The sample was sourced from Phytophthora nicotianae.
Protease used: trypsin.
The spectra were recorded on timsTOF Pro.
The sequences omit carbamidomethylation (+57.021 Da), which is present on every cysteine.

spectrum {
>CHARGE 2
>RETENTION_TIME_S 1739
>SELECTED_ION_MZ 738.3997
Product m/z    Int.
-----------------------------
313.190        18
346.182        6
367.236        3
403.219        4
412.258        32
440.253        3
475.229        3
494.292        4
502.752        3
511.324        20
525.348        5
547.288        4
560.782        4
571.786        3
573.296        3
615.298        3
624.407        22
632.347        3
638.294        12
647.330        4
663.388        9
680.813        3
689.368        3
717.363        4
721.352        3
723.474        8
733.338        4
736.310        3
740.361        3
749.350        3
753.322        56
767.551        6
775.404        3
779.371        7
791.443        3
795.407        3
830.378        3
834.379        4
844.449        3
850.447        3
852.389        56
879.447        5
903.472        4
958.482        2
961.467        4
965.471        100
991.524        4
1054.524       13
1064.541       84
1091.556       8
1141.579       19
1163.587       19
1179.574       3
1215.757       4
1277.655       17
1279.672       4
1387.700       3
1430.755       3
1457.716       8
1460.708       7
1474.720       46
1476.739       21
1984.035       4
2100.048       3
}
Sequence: VVNVVLVDYEGNR
Match probability: 99%
Formula: C65H106N18O21
Monoisotopic mass: 1474.7780 Da
Precursor error: +4.6 ppm
Intensity explained: 63%
Backbone bonds with an ion: 9 of 12
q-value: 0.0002
Measured neutral mass: 1474.785 Da
Order not fixed by the main ion series: G11-R13
Ion assignments:
m/z 346.182: y_3
m/z 475.229: y_4
m/z 638.294: y_5
m/z 753.322: y_6
m/z 852.389: y_7
m/z 965.471: y_8
m/z 1064.541: y_9
m/z 1163.587: y_10
m/z 1277.655: y_11
m/z 313.190: b_3
m/z 412.258: b_4
m/z 511.324: b_5
m/z 624.407: b_6
m/z 723.474: b_7
m/z 834.379: y_7-H2O
m/z 573.296: y_10-H2O^2
m/z 494.292: b_5-NH3
Apparently also in the isolation window: LGEHNIDVLEGNEQFINAAK (3+), giving y_6 663.388, b_7 779.371, y_7 791.443, b_9 991.524, y_10 1091.556